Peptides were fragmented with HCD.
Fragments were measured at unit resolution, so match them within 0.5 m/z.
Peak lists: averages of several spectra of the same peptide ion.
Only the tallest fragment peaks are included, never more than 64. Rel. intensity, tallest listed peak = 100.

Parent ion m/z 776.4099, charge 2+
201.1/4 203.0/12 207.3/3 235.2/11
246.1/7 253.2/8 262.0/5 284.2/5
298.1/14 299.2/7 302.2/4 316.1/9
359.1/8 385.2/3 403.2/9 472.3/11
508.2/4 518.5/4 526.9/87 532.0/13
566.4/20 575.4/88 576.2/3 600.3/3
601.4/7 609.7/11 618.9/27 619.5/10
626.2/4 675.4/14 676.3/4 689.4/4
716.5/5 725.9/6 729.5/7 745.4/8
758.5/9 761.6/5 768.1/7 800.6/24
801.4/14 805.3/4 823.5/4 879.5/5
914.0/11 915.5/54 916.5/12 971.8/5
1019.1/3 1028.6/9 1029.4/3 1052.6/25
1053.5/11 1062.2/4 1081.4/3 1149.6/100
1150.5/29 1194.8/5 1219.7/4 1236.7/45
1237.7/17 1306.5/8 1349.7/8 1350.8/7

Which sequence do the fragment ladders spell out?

Precursor neutral mass is 1550.805 Da (m/z 776.4099, charge state 2+).

y ladder from the C-terminus, baseline water + proton = 19.018:
y2 246.1: +227.1 = a gap consistent with A + R, or K/Q + V, or L/I + N
y4 472.3: +226.2 = a gap consistent with E + P, or L/I + L/I
y5 601.4: +129.1 = E
y6 729.5: +128.1 = K/Q
y7 800.6: +71.1 = A
y8 915.5: +114.9 = D
y9 1052.6: +137.1 = H
y10 1149.6: +97.0 = P
y11 1236.7: +87.1 = S
y12 1349.7: +113.0 = L/I
Intact peptide (MH+) less the final y ion: 202.1 = a gap consistent with A + M, or C + V, or D + S, or T + T

Series: b; read from: N-terminus; start: a proton (1.007):
b2 203.0: +202.0 = a gap consistent with A + M, or C + V, or D + S, or T + T
b3 316.1: +113.1 = L/I
b4 403.2: +87.1 = S
b 823.5: +420.3 = an unread stretch
b 1306.5: +483.0 = an unread stretch
From: last b ion; to: whole peptide (MH+ - H2O); difference: 227.3 = a gap consistent with A + R, or K/Q + V, or L/I + N

What the steps support is [gap 202.0]LSPHDA(K/Q)E[gap 226.2][gap 227.1]; they leave the rest open. Read L as L or I.

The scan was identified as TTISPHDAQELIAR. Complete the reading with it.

Gap 202.0 -> TT (202.095)
Gap 226.2 -> LI (226.168)
Gap 227.1 -> AR (227.138)
The peptide's calculated mass is 1550.805 Da.

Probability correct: 99%
What each peak is:
m/z 1149.6: y10
m/z 575.4: y10++
m/z 526.9: y9++
m/z 915.5: y8
m/z 1236.7: y11
m/z 1150.5: y10 M+1
m/z 618.9: y11++
m/z 1052.6: y9
m/z 800.6: y7
m/z 566.4: y10-H2O++
m/z 1237.7: y11 M+1
m/z 801.4: y7 M+1
m/z 675.4: y12++
m/z 298.1: b3-H2O
m/z 203.0: b2
m/z 916.5: y8 M+1
m/z 472.3: y4
m/z 1053.5: y9 M+1
m/z 403.2: b4
m/z 316.1: b3
m/z 1349.7: y12
m/z 1306.5: b12
m/z 1350.8: y12 M+1
m/z 246.1: y2
m/z 729.5: y6
m/z 601.4: y5
m/z 725.9: y13++
m/z 689.4: b13++
m/z 1219.7: y11-NH3
m/z 823.5: b8
m/z 385.2: b4-H2O